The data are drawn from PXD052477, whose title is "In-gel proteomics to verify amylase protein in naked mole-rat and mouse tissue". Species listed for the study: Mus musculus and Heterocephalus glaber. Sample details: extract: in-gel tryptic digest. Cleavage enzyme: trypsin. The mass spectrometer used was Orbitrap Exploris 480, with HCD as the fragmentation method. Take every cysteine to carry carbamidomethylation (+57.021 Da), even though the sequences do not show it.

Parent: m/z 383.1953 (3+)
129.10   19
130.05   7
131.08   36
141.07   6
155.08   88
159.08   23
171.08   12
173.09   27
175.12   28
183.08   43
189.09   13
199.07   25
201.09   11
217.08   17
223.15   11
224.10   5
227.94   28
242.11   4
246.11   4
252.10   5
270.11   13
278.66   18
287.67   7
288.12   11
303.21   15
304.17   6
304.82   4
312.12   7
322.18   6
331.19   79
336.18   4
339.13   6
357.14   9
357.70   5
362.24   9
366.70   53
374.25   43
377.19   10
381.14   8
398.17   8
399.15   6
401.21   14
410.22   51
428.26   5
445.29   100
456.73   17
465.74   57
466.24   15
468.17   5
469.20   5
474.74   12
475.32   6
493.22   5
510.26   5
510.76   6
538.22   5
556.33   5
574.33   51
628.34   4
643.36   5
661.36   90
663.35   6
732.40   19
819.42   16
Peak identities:
y1+	175.12
y2+	303.21
y3+	374.25
y4+	445.29
y4++	223.15
y5+	574.33
y5++	287.67
y6+	661.36
y6++	331.19
y7+	732.40
y7++	366.70
y8++	410.22
y9++	474.74
y10++	510.26
y4-NH3+	428.26
y5-H2O+	556.33
y5-H2O++	278.66
y6-H2O+	643.36
y6-H2O++	322.18
y7-H2O++	357.70
y8-H2O++	401.21
y9-H2O++	465.74
b2-NH3+	183.08
b3-NH3+	312.12
b4-H2O+	398.17
b4-NH3+	399.15
b5-H2O+	469.20
precursor-H2O+++	377.19
int. SA-CO	131.08
int. SA-H2O	141.07
int. SA	159.08
int. AE-CO	173.09
int. ES-CO	189.09
int. ES-H2O	199.07
int. AE	201.09
int. ES	217.08
int. SAS	246.11
int. AES-H2O	270.11
int. AES	288.12
y10++ isotope	510.76
Sequences that fit:
  QAESASEAAKR, probability 0.99
Calculated mass: 1146.5629 Da | Matched intensity: 76% | Bond coverage: 10 of 10 | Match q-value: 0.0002 | Protein match: B-cell receptor-associated protein (Bcap31, A0AAX6SFM9) | Protein positions: 161-171 | Species: Heterocephalus glaber